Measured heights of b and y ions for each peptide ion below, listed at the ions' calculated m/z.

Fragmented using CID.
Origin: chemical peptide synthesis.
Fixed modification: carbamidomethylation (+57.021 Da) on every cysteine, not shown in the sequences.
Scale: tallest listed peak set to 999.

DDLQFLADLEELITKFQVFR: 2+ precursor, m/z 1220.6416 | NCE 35
1105.615 | 999 "y18++",
925.525 | 998 "y7",
1522.863 | 662 "y12",
1038.609 | 653 "y8",
1708.927 | 629 "y14",
1637.890 | 601 "y13",
1409.779 | 589 "y11",
1280.736 | 543 "y10",
696.383 | 535 "y5",
1151.693 | 430 "y9",
824.478 | 351 "y6",
732.356 | 231 "b6",
1822.011 | 229 "y15",
1031.504 | 227 "b9",
619.272 | 219 "b5",
985.043 | 212 "y16++",
1160.547 | 206 "b10",
549.314 | 202 "y4",
803.393 | 198 "b7",
1163.128 | 193 "y19++",
918.420 | 189 "b8",
1049.073 | 172 "y17++",
911.509 | 170 "y15++",
1402.674 | 166 "b12",
1133.586 | 143 "b19++",
1289.590 | 123 "b11",
1616.805 | 121 "b14",
1515.758 | 119 "b13",
1969.079 | 93 "y16",
761.935 | 87 "y12++",
1891.969 | 67 "b16",
819.448 | 66 "y13++",
1060.052 | 56 "b18++",
854.967 | 54 "y14++",
472.204 | 48 "b4",
946.488 | 48 "b16++",
421.256 | 47 "y3",
705.393 | 41 "y11++",
1010.517 | 33 "b17++",
1744.900 | 23 "b15",
344.145 | 17 "b3"

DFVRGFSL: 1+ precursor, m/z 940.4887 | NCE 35
825.462 | 999 "y7",
518.272 | 97 "b4",
809.394 | 75 "b7",
678.393 | 30 "y6",
579.325 | 28 "y5",
722.362 | 24 "b6",
575.294 | 13 "b5",
362.171 | 12 "b3",
423.224 | 2 "y4",
263.103 | 2 "b2",
366.202 | 1 "y3"

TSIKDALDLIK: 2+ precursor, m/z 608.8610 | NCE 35
787.456 | 999 "y7",
915.551 | 523 "y8",
514.821 | 521 "y9++",
844.441 | 430 "b8",
373.281 | 345 "y3",
957.525 | 325 "b9",
1070.609 | 314 "b10",
672.429 | 258 "y6",
458.279 | 229 "y8++",
558.337 | 201 "y10++",
545.293 | 146 "b5",
488.308 | 129 "y4",
1028.635 | 104 "y9",
601.392 | 98 "y5",
260.197 | 73 "y2",
729.414 | 67 "b7",
535.808 | 55 "b10++",
479.266 | 35 "b9++",
430.266 | 32 "b4",
189.087 | 27 "b2",
616.330 | 22 "b6",
422.724 | 22 "b8++",
302.171 | 16 "b3",
301.200 | 6 "y5++",
365.211 | 4 "b7++",
1115.667 | 4 "y10",
394.232 | 3 "y7++",
273.150 | 1 "b5++"

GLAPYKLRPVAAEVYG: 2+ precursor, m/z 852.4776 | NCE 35
733.430 | 999 "b14++",
683.896 | 609 "b13++",
814.962 | 565 "b15++",
731.906 | 517 "y13++",
899.546 | 251 "b8",
767.425 | 203 "y14++",
1074.594 | 196 "y10",
961.510 | 141 "y9",
805.409 | 140 "y8",
1462.805 | 103 "y13",
1366.784 | 101 "b13",
743.445 | 100 "b7",
1095.667 | 92 "b10",
1237.742 | 77 "b12",
1465.853 | 71 "b14",
1166.704 | 70 "b11",
1202.689 | 68 "y11",
498.803 | 53 "b9++",
619.374 | 47 "b12++",
996.599 | 40 "b9",
502.266 | 31 "b5",
823.967 | 29 "y15++",
1365.753 | 28 "y12",
630.361 | 28 "b6",
583.856 | 21 "b11++",
548.337 | 17 "b10++",
339.203 | 17 "b4",
338.171 | 17 "y3",
481.259 | 14 "y9++",
601.848 | 13 "y11++",
467.214 | 10 "y4",
450.277 | 10 "b8++",
1533.842 | 9 "y14",
609.288 | 9 "y6",
538.251 | 9 "y5",
242.150 | 7 "b3",
239.103 | 5 "y2",
708.356 | 3 "y7"

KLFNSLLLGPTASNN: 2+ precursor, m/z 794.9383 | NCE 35
929.582 | 999 "b8",
660.295 | 832 "y7",
773.379 | 302 "y8",
816.498 | 297 "b7",
703.414 | 179 "b6",
886.463 | 177 "y9",
986.603 | 168 "b9",
603.273 | 145 "y6",
1255.741 | 115 "b12",
1184.704 | 51 "b11",
728.912 | 40 "b14++",
1342.773 | 39 "b13",
334.136 | 33 "y3",
1200.622 | 23 "y12",
405.173 | 20 "y4",
1086.579 | 20 "y11",
999.547 | 19 "y10",
590.330 | 18 "b5",
1347.690 | 13 "y13",
389.255 | 12 "b3",
671.890 | 12 "b13++",
628.374 | 10 "b12++",
503.298 | 9 "b4",
247.104 | 8 "y2",
1083.656 | 7 "b10",
506.221 | 5 "y5",
1456.816 | 3 "b14",
592.856 | 2 "b11++",
542.332 | 2 "b10++",
242.186 | 1 "b2",
465.295 | 1 "b8++",
1460.774 | 1 "y14"

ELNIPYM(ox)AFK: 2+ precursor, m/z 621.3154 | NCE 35
772.370 | 999 "y6",
470.261 | 136 "b4",
999.497 | 71 "y8",
357.177 | 70 "b3",
885.454 | 57 "y7",
500.252 | 22 "y8++",
1095.518 | 19 "b9",
243.134 | 17 "b2",
443.231 | 13 "y7++",
365.218 | 10 "y3",
675.317 | 10 "y5",
294.181 | 9 "y2",
948.450 | 7 "b8",
512.254 | 5 "y4",
386.689 | 5 "y6++",
877.412 | 5 "b7",
556.794 | 4 "y9++",
567.314 | 2 "b5",
730.377 | 2 "b6"

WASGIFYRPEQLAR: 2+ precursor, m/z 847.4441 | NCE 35
713.394 | 999 "y6",
1207.589 | 625 "b10",
487.299 | 552 "y4",
1519.769 | 438 "b13",
981.494 | 365 "b8",
718.886 | 168 "y12++",
1179.627 | 136 "y9",
675.370 | 117 "y11++",
825.393 | 117 "b7",
754.404 | 110 "y13++",
515.261 | 99 "b5",
1448.732 | 95 "b12",
1335.648 | 72 "b11",
590.317 | 53 "y9++",
1078.547 | 47 "b9",
345.156 | 46 "b3",
662.330 | 39 "b6",
668.328 | 37 "b11++",
1032.558 | 34 "y8",
402.177 | 34 "b4",
258.124 | 34 "b2",
616.341 | 34 "y5",
646.859 | 32 "y10++",
516.783 | 28 "y8++",
359.240 | 26 "y3",
760.388 | 23 "b13++",
869.495 | 23 "y7",
435.251 | 22 "y7++",
604.298 | 12 "b10++",
1436.765 | 10 "y12",
246.156 | 10 "y2",
491.251 | 7 "b8++",
1349.732 | 7 "y11",
1292.711 | 6 "y10",
1507.802 | 3 "y13"

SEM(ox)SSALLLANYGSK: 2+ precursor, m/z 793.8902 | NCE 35
639.310 | 999 "y6",
752.394 | 844 "y7",
865.478 | 576 "y8",
568.273 | 556 "y5",
948.471 | 464 "b9",
978.562 | 411 "y9",
1019.508 | 317 "b10",
835.387 | 312 "b8",
685.853 | 270 "y13++",
1049.599 | 220 "y10",
722.303 | 202 "b7",
454.230 | 142 "y4",
1223.663 | 105 "y12",
1296.614 | 103 "b12",
1136.631 | 82 "y11",
1133.551 | 74 "b11",
609.218 | 69 "b6",
291.166 | 68 "y3",
1353.635 | 39 "b13",
538.181 | 37 "b5",
364.117 | 28 "b3",
1440.667 | 25 "b14",
451.149 | 20 "b4",
234.145 | 18 "y2",
433.243 | 18 "y8++",
1370.698 | 16 "y13",
750.374 | 7 "y14++",
612.335 | 3 "y12++",
525.303 | 2 "y10++",
489.785 | 1 "y9++"

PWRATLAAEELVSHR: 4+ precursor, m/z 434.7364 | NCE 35
563.288 | 999 "b10++",
399.210 | 868 "y3",
498.278 | 552 "y4",
498.767 | 552 "b9++",
619.830 | 249 "b11++",
409.223 | 199 "y11+++",
546.962 | 172 "y14+++",
249.643 | 123 "y4++",
611.362 | 120 "y5",
306.185 | 112 "y5++",
306.666 | 112 "b5++",
312.178 | 91 "y2",
506.265 | 87 "y9++",
612.325 | 70 "b5",
363.208 | 66 "b6++",
370.706 | 64 "y6++",
200.109 | 55 "y3++",
175.119 | 52 "y1",
613.330 | 51 "y11++",
725.409 | 48 "b6",
796.446 | 44 "b7",
511.278 | 44 "b4",
470.746 | 39 "y8++",
484.935 | 37 "y13+++",
375.540 | 35 "y10+++",
867.484 | 31 "b8",
440.240 | 28 "b3",
1125.569 | 25 "b10",
247.473 | 23 "y6+++",
284.139 | 22 "b2",
669.364 | 21 "b12++",
256.142 | 18 "b4++",
156.593 | 17 "y2++",
337.845 | 16 "y9+++",
314.166 | 15 "y8+++",
740.405 | 13 "y6",
996.526 | 13 "b9",
712.880 | 9 "b13++",
220.624 | 8 "b3++",
869.448 | 6 "y7",
781.410 | 5 "b14++",
290.487 | 4 "y7+++",
648.849 | 3 "y12++",
204.459 | 2 "y5+++",
133.741 | 1 "y3+++",
940.485 | 1 "y8",
1238.653 | 1 "b11"

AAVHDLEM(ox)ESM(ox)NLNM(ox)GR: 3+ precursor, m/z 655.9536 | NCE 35
737.321 | 999 "b13++",
493.219 | 809 "y4",
720.346 | 341 "y6",
867.381 | 253 "y7",
867.860 | 253 "b15++",
680.779 | 226 "b12++",
606.303 | 205 "y5",
607.320 | 204 "b6",
550.240 | 192 "b10++",
494.236 | 189 "b5",
736.362 | 165 "b7",
623.758 | 150 "b11++",
1012.440 | 137 "b9",
379.176 | 114 "y3",
379.209 | 114 "b4",
434.194 | 107 "y7++",
477.710 | 104 "y8++",
794.326 | 99 "y13++",
794.343 | 99 "b14++",
506.724 | 98 "b9++",
883.398 | 83 "b8",
615.749 | 81 "y10++",
232.140 | 70 "y2",
954.413 | 55 "y8",
1099.472 | 54 "b10",
442.203 | 47 "b8++",
542.232 | 42 "y9++",
896.371 | 41 "b16++",
1246.508 | 33 "b11",
1083.456 | 23 "y9",
862.855 | 17 "y14++",
360.677 | 17 "y6++",
912.390 | 15 "y15++",
303.655 | 13 "y5++",
304.164 | 13 "b6++",
1360.551 | 4 "b12",
242.150 | 4 "b3",
247.113 | 3 "y4++",
1473.635 | 1 "b13",
947.908 | 1 "y16++",
368.685 | 1 "b7++",
1230.491 | 1 "y10"

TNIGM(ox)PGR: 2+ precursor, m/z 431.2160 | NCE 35
533.239 | 999 "b5",
533.250 | 999 "y5",
329.182 | 572 "b3",
329.193 | 572 "y3",
216.098 | 564 "b2",
646.334 | 560 "y6",
476.229 | 83 "y4",
323.671 | 55 "y6++",
380.692 | 29 "y7++",
386.203 | 21 "b4",
175.119 | 10 "y1",
760.377 | 5 "y7",
687.313 | 5 "b7",
267.129 | 4 "y5++",
232.140 | 3 "y2",
238.618 | 2 "y4++",
630.292 | 2 "b6"